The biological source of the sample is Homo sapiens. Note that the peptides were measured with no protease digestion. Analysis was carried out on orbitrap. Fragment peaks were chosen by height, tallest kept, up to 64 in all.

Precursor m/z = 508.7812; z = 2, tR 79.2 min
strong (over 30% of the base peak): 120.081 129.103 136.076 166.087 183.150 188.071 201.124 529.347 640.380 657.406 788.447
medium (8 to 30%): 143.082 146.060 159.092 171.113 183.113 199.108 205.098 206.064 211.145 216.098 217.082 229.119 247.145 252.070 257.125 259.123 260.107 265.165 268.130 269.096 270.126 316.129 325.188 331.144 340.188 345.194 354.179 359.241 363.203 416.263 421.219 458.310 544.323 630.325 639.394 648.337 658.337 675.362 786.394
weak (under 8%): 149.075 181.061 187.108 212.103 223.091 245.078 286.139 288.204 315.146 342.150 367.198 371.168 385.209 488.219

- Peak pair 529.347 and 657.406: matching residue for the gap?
  The match is glutamine (Q): gap 128.059, residue mass 128.059.

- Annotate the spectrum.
  288.20 = y2+ +RL, 359.24 = y3+ +A, 458.31 = y4+ +V, 529.35 = y5+ +A, 657.41 = y6+ +Q, 788.45 = y7+ +M, 229.12 = b2+ +EV, 488.22 = b4+ +MQ, 640.38 = y6-NH3+, 342.15 = b3-H2O+, 201.12 = a2+, 331.14 = internal MQA

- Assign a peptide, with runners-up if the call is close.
  EVMQAVARL (secure)

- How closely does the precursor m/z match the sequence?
  That is an error of -0.6 ppm, since the calculated m/z is 508.7815.

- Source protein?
  TRPM8 channel-associated factor 1 (TCAF1, Q9Y4C2), residues 693 to 701.